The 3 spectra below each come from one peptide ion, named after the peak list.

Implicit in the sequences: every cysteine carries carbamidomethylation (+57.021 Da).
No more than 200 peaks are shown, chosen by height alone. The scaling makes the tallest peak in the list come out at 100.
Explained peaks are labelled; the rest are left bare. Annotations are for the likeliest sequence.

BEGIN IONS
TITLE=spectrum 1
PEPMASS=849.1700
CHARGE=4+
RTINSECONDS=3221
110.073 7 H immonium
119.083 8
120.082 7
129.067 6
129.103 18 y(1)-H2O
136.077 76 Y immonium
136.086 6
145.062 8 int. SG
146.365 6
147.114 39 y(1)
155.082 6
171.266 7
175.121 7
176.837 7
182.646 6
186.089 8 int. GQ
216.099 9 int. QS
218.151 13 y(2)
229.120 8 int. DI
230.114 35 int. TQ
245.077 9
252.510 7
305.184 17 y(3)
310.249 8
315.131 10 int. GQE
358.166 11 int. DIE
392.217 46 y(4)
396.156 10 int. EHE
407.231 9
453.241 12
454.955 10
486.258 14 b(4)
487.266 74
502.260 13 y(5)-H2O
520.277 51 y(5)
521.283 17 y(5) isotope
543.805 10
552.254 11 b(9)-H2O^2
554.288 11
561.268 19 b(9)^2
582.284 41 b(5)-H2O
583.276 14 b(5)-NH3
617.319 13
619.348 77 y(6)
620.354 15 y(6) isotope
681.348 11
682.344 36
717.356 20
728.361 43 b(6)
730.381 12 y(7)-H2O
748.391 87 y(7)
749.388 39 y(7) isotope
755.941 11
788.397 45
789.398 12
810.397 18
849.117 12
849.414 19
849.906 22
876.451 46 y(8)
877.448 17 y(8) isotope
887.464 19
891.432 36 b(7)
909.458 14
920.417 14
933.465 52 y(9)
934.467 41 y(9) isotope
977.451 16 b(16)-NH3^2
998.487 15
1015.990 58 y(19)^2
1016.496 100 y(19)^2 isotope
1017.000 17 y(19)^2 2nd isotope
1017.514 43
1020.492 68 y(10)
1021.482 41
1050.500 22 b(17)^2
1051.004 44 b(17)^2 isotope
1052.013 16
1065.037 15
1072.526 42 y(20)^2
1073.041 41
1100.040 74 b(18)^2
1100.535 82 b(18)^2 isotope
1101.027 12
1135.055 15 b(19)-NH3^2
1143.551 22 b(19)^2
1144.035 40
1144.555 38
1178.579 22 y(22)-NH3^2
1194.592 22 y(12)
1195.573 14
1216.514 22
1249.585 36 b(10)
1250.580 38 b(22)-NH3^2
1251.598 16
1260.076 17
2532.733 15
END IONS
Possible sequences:
- KDIENQYETQITQIEHEVSSSGQEVQSSAK with an M+1 precursor	0.90
Theoretical neutral mass: 3391.6016 Da | Explained intensity: 66% | Precursor neutral mass: 3392.651 Da (M+1 peak) | Order not fixed by the main ion series: K1-E4, N5-Q6, E8-T9, T12-E17

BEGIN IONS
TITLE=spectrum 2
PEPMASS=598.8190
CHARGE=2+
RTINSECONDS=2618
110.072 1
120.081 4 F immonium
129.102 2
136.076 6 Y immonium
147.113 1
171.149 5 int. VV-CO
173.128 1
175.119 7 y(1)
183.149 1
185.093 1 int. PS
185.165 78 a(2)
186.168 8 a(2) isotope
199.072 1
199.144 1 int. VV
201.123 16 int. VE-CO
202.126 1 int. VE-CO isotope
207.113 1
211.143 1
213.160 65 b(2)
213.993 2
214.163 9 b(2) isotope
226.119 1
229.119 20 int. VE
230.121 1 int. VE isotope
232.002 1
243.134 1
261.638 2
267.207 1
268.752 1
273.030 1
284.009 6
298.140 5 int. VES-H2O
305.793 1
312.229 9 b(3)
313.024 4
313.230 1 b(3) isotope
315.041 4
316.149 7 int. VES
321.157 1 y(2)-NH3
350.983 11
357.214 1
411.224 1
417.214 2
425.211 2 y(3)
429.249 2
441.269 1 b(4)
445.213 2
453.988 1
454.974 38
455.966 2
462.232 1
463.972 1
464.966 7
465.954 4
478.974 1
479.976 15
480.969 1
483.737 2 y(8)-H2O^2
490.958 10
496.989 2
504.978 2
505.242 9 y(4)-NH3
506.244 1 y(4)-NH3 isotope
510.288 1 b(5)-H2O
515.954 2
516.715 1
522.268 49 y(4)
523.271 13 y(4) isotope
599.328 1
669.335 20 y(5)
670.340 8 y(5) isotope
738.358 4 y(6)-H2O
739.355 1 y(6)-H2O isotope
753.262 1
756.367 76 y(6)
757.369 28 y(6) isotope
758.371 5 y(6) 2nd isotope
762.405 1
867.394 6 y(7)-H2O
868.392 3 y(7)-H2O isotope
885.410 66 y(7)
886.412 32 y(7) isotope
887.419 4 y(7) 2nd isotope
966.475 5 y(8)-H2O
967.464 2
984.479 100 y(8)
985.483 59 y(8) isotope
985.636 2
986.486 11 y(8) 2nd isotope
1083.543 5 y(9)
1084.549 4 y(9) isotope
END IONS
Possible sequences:
- LVVESFPSYR	0.99
Theoretical neutral mass: 1195.6237 Da | Explained intensity: 84% | Precursor neutral mass: 1195.623 Da | Order not fixed by the main ion series: S8-Y9

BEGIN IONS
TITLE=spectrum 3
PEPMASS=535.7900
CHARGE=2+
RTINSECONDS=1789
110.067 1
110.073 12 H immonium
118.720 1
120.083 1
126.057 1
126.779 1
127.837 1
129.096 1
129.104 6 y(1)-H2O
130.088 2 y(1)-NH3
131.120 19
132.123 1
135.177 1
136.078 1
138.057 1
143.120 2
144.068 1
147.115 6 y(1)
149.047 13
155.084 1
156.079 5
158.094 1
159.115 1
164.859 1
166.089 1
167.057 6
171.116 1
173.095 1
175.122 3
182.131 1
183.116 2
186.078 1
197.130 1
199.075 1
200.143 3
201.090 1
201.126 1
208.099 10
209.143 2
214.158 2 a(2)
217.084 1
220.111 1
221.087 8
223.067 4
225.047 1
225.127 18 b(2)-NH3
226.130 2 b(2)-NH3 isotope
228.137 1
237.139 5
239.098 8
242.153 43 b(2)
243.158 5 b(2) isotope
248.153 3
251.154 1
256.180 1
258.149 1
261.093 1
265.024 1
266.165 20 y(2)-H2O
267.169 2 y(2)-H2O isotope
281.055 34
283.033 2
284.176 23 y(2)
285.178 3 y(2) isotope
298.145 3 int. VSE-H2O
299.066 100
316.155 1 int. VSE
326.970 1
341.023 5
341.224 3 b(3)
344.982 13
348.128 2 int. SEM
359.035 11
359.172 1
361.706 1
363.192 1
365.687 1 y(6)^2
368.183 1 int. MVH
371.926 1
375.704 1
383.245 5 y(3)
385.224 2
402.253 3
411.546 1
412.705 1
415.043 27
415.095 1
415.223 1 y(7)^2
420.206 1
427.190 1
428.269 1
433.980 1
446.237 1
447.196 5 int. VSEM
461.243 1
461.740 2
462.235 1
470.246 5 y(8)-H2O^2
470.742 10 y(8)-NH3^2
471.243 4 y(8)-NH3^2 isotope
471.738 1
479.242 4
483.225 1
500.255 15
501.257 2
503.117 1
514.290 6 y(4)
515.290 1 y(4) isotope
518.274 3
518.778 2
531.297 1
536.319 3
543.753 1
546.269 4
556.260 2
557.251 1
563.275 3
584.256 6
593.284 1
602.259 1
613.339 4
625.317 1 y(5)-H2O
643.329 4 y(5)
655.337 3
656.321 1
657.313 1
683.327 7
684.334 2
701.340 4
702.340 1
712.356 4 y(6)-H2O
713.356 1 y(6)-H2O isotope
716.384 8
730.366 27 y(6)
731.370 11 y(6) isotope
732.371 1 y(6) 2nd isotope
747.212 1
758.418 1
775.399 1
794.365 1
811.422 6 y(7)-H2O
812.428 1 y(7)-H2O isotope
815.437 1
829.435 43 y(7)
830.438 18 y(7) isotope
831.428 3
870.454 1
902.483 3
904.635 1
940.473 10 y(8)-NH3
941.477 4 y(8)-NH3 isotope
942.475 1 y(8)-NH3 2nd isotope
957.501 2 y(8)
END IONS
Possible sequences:
- IQVSEMVHK	0.99
Theoretical neutral mass: 1069.5590 Da | Explained intensity: 43% | Precursor neutral mass: 1069.565 Da | Order not fixed by the main ion series: none

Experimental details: Taxon: Homo sapiens. The technique used to fragment the peptides was HCD.